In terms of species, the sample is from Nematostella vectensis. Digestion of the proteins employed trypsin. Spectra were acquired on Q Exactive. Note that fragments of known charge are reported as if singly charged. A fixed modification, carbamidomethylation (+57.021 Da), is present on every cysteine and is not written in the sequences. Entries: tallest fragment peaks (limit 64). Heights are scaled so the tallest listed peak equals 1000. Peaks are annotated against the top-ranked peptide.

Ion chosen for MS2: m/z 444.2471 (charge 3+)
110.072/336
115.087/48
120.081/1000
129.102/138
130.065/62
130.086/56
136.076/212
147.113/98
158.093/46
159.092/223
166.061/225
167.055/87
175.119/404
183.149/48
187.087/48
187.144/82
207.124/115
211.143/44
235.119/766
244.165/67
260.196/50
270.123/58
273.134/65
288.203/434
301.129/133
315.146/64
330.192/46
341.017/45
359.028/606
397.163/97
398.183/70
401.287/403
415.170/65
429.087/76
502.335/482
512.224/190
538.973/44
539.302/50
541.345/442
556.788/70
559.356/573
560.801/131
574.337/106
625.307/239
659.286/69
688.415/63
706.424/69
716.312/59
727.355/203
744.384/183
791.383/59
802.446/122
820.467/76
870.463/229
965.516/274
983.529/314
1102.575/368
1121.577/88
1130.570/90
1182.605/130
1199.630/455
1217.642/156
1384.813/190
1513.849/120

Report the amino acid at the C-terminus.
Residue: arginine (R).

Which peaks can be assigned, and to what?
y1 +R at 175.119, y2 +L at 288.203, y3 +L at 401.287, y4 +T at 502.335, y5 +G at 559.356, y6 +F at 706.424, y7 +N at 820.467, y8 +Y at 983.529, y9++ +H at 560.801, y10 +P at 1217.642, b2 +IP at 211.143, b5 +HYN at 625.307, y1-NH3 at 158.093, y5-H2O at 541.345, y6-H2O at 688.415, y8-H2O at 965.516, y9-H2O at 1102.575, y10-H2O at 1199.630, b3-H2O at 330.192, a2 at 183.149, int PH-CO at 207.124, int PH at 235.119, int HY-CO at 273.134, int HY at 301.129, int PHY at 398.183, int HYN at 415.170, int PHYN at 512.224, int PHYNFG at 716.312, imm(H) at 110.072, imm(F) at 120.081, imm(Y) at 136.076

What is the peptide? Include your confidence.
IPHYNFGTLLR (almost certain, 99%)

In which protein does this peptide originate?
Polysaccharide biosynthesis domain-containing protein (NEMVEDRAFT_v1g36078, A7RIJ4), residues 78 to 88.

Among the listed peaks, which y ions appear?
y1, y2, y3, y4, y5, y6, y7, y8, y9 and y10.